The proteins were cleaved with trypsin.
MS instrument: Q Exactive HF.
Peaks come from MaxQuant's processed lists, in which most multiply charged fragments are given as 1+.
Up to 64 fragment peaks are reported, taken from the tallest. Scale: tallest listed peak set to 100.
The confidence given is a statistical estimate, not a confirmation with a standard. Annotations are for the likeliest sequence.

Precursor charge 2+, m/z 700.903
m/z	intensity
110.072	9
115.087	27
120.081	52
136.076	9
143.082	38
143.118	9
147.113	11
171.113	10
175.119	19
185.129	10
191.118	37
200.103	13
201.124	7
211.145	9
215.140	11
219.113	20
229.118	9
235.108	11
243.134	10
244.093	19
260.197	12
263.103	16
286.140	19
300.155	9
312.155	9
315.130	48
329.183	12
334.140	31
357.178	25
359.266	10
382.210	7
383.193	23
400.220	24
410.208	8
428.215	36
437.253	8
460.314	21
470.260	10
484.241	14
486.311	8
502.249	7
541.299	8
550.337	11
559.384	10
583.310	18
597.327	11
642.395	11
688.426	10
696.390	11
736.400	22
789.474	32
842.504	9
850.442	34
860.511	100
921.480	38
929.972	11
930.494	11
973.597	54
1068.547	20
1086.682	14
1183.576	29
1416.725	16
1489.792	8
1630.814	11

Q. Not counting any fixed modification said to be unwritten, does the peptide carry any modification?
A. No, nothing to report.

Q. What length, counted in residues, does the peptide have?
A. The peptide has 14 residues.

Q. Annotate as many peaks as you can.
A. a2 (115.087); b2 (143.082); y1 (147.113); b3 (200.103); int. AGD (244.093); y2 (260.197); int. GDL (286.140); b4 (315.130); int. AGDL (357.178); y3 (359.266); a5 (400.220); b5-H2O (410.208); b5 (428.215); y4 (460.314); b6 (541.299); y5 (559.384); y6 (688.426); y7 (789.474); y8-H2O (842.504); y8 (860.511); y9 (973.597); y10 (1086.682)

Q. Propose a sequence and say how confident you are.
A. AAGDLIATEVTVLK
Certainty: very high